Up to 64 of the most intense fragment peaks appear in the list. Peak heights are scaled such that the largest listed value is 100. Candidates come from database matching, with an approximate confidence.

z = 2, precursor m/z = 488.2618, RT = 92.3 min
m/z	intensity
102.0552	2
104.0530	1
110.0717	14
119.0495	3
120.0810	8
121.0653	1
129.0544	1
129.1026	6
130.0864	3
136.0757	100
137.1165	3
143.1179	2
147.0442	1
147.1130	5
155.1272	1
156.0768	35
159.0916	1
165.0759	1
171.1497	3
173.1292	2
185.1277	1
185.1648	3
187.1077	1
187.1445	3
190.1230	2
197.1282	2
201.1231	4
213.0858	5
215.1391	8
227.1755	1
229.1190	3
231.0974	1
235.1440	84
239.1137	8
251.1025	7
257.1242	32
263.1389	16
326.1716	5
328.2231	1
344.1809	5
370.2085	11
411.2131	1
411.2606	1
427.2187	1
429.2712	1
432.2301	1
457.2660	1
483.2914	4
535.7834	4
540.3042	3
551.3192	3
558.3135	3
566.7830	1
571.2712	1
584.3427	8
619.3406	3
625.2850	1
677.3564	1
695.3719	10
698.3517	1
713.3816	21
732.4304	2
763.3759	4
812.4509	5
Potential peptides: {"YVETLLTH": 0.99}
Modified residues: none; Calculated monoisotopic mass: 974.5073 Da; Organism: Homo sapiens; Neutral mass: 974.509 Da
What each peak is:
  156.08 y1
  257.12 y2
  370.21 y3
  483.29 y4
  584.34 y5
  713.38 y6
  812.45 y7
  263.14 b2
  239.11 y2-18
  695.37 y6-18
  235.14 a2
  187.14 int. TL-28
  197.13 int. TL-18
  201.12 int. VE-28
  213.09 int. ET-18
  215.14 int. TL
  227.18 int. LL
  229.12 int. VE
  231.10 int. ET
  326.17 int. ETL-18
  328.22 int. TLL
  344.18 int. ETL
  429.27 int. TLLT
  457.27 int. ETLL
  102.06 imm E
  110.07 imm H
  136.08 imm Y

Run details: Sample: Homo sapiens. The sample: material: formalin-fixed paraffin-embedded tumor tissue; clinical group: diffuse large B-cell lymphoma; mixed: patient tumor and super-SILAC cell line standard; extract: tryptic peptides, strong anion exchange fractionation. Fragmentation used: HCD.